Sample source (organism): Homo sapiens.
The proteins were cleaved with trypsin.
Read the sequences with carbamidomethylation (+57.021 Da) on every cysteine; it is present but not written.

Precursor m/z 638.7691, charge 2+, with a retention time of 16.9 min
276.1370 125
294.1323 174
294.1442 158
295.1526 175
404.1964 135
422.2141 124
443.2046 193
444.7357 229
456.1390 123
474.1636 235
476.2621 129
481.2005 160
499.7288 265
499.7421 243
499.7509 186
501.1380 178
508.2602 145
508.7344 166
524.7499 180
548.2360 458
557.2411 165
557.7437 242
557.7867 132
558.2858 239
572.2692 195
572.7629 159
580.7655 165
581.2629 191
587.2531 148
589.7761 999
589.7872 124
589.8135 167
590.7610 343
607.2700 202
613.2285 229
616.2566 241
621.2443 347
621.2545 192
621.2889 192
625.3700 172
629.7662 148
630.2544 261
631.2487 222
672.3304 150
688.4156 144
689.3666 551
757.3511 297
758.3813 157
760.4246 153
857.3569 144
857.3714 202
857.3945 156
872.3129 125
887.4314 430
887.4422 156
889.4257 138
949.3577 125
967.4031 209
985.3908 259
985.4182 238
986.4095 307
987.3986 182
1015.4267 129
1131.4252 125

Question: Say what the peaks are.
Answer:
* 294.1442 = y2
* 422.2141 = y3
* 689.3666 = y6
* 985.4182 = y8
* 557.2411 = y9 2+
* 625.3700 = y6-CH4SO
* 672.3304 = y6-NH3
* 758.3813 = y7-H3PO4
* 887.4314 = y8-H3PO4
* 967.4031 = y8-H2O
* 508.2602 = y9-H3PO4 2+
* 548.2360 = y9-H2O 2+
* 587.2531 = b5-H3PO4
* 757.3511 = b7-H3PO4
* 589.7761 = parent-H3PO4 2+
* 629.7662 = parent-H2O 2+
* 630.2544 = parent-NH3 2+

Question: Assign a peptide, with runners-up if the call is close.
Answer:
1) YQES[+79.9663]PGIQM[+15.9949]K, almost certain, 99%

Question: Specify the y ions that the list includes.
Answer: y2, y3, y6, y8 and y9.

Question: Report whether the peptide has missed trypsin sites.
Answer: There are none.

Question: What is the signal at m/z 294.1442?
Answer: Ion: y2. m/z: 294.1442. Corresponds to the last 2 residues (MK), charge 1+.

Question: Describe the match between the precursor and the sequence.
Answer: The error is +2.3 ppm relative to the theoretical m/z of 638.7676.